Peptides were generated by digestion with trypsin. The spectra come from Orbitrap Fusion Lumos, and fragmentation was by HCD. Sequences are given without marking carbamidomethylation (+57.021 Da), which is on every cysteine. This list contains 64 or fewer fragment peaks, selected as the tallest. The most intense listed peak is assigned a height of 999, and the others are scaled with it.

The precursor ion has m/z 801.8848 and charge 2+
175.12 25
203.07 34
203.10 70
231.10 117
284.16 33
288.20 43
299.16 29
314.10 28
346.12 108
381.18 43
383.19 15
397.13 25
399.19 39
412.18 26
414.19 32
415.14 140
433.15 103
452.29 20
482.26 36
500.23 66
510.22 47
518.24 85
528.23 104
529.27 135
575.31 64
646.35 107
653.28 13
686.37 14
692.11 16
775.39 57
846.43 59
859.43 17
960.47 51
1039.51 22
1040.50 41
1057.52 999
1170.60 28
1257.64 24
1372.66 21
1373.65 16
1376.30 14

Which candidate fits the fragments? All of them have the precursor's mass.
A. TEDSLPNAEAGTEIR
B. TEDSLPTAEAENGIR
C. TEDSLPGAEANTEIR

Best fit: A

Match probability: 99%
Fragment annotation: y_10 at 1057.52; b_4-18 at 415.14; y_10^2 at 529.27; b_2 at 231.10; b_3 at 346.12; y_6 at 646.35; b_5-18 at 528.23; b_4 at 433.15; a_2 at 203.10; y_5 at 575.31; y_8 at 846.43; y_7 at 775.39; y_9 at 960.47; y_2 at 288.20; y_10-17 at 1040.50; internal DS at 203.07; y_11 at 1170.60; internal PNAE at 412.18; y_1 at 175.12; y_12 at 1257.64; y_10-18 at 1039.51; y_13 at 1372.66